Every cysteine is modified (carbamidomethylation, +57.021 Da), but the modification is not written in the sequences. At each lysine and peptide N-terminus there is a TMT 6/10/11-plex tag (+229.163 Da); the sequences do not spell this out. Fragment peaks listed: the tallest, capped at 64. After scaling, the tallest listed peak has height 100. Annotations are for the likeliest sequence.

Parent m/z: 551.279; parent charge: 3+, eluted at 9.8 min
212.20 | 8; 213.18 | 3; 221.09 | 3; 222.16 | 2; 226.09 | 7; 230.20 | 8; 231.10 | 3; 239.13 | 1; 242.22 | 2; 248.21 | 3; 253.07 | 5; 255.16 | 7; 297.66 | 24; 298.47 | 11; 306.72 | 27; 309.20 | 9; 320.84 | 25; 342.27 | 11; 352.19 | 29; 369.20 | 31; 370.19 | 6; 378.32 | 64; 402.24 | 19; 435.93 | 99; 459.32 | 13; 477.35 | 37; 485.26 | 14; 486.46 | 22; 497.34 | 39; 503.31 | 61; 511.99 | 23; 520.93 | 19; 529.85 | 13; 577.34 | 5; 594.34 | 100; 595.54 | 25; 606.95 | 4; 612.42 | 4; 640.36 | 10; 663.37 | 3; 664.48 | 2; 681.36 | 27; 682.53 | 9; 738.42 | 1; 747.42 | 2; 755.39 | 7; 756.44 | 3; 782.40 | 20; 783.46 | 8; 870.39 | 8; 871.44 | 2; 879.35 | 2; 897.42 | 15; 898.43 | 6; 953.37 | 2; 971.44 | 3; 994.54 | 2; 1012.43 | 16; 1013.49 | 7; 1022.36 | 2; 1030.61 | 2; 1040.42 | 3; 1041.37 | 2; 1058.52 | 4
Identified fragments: y2-NH3 255.16 | y6++ 297.66 | b4++ 320.84 | y3-NH3 352.19 | y3 369.20 | y3 M+1 370.19 | b5++ 378.32 | b2 402.24 | b6++ 435.93 | b7-H2O++ 477.35 | b3-H2O 485.26 | b7++ 486.46 | y5 497.34 | b3 503.31 | b8-H2O++ 520.93 | b8++ 529.85 | y6-NH3 577.34 | y6 594.34 | y6 M+1 595.54 | b10++ 606.95 | b4 640.36 | y7-H2O 663.37 | y7 681.36 | y7 M+1 682.53 | b5 755.39 | b5 M+1 756.44 | y8 782.40 | y8 M+1 783.46 | b6 870.39 | b6 M+1 871.44 | y9 897.42 | y9 M+1 898.43 | b7 971.44 | y10 1012.43 | y10 M+1 1013.49 | b8 1058.52
Matches: {"TATHDDTSPGAPPR": "99%"}
Monoisotopic mass: 1650.8165 Da
Matched intensity: 83%
Source protein: Tenascin XB (Tnxb, A0A5F8MPH8)
Protein's organism: Mus musculus

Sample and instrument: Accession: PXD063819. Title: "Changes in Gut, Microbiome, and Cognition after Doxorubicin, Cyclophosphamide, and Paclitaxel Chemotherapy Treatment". Origin (species): Mus musculus. Enzyme: trypsin. Source instrument: Orbitrap Eclipse. Expect fragment mass errors of up to 0.5 m/z.